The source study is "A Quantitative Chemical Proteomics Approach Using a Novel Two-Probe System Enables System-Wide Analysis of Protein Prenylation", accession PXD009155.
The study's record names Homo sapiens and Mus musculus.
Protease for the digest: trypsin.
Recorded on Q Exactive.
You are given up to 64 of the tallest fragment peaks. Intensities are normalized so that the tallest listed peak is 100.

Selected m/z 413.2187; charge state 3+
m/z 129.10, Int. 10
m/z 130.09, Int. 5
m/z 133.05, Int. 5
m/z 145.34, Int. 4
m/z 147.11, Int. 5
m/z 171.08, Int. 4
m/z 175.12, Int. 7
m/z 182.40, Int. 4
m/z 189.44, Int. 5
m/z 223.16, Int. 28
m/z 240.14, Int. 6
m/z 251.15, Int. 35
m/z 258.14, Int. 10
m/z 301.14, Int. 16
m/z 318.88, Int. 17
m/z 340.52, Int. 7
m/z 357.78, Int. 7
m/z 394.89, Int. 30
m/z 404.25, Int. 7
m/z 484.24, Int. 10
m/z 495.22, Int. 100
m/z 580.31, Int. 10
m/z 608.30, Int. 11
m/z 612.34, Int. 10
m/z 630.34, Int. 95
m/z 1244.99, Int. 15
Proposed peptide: HIEDLPEKEK
Certainty: very strong
PTMs: none; Elemental formula: C54H88N14O19; Calculated mass: 1236.6350 Da; Precursor mass error: -0.6 ppm; Matched intensity: 71%; Protein: Guanine nucleotide-binding protein G(I)/G(S)/G(O) subunit gamma-11 (GNG11, P61952); Organism: Homo sapiens; Measured neutral mass: 1236.634 Da
Peak identities:
m/z 129.10, Int. 10 (y1-H2O)
m/z 130.09, Int. 5 (y1-NH3)
m/z 133.05, Int. 5 (none)
m/z 145.34, Int. 4 (none)
m/z 147.11, Int. 5 (y1)
m/z 171.08, Int. 4 (none)
m/z 175.12, Int. 7 (none)
m/z 182.40, Int. 4 (none)
m/z 189.44, Int. 5 (none)
m/z 223.16, Int. 28 (a2)
m/z 240.14, Int. 6 (none)
m/z 251.15, Int. 35 (b2)
m/z 258.14, Int. 10 (y2-H2O)
m/z 301.14, Int. 16 (none)
m/z 318.88, Int. 17 (none)
m/z 340.52, Int. 7 (none)
m/z 357.78, Int. 7 (none)
m/z 394.89, Int. 30 (none)
m/z 404.25, Int. 7 (y3)
m/z 484.24, Int. 10 (none)
m/z 495.22, Int. 100 (b4)
m/z 580.31, Int. 10 (a5)
m/z 608.30, Int. 11 (b5)
m/z 612.34, Int. 10 (y5-H2O)
m/z 630.34, Int. 95 (y5)
m/z 1244.99, Int. 15 (none)